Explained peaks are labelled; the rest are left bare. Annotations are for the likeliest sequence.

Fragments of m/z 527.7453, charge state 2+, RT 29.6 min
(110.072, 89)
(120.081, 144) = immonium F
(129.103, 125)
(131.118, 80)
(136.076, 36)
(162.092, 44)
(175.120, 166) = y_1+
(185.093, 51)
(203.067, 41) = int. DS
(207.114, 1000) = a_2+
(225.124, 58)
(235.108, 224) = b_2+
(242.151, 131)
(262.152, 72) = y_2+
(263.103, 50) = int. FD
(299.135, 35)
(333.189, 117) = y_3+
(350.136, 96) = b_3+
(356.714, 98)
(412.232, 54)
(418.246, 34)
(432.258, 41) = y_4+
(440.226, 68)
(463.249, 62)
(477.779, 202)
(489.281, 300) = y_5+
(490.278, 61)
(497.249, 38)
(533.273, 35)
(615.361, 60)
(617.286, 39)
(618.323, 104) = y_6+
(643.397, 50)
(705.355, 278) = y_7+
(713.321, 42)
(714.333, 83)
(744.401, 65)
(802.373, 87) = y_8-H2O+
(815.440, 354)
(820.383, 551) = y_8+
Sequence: SFDSEGVASR
Confidence: 99%
Mods: none
Elemental formula: C43H67N13O18
Theoretical neutral mass: 1053.4727 Da
Mass error: +3.2 ppm
Share of listed intensity explained: 62%
Bond coverage: 8 of 9
Protein: Protein cordon-bleu (COBL, O75128)
Position in protein: 566-575
Residues whose order the peaks leave open: S1-F2

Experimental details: Sample from Homo sapiens. Fragmentation type: HCD.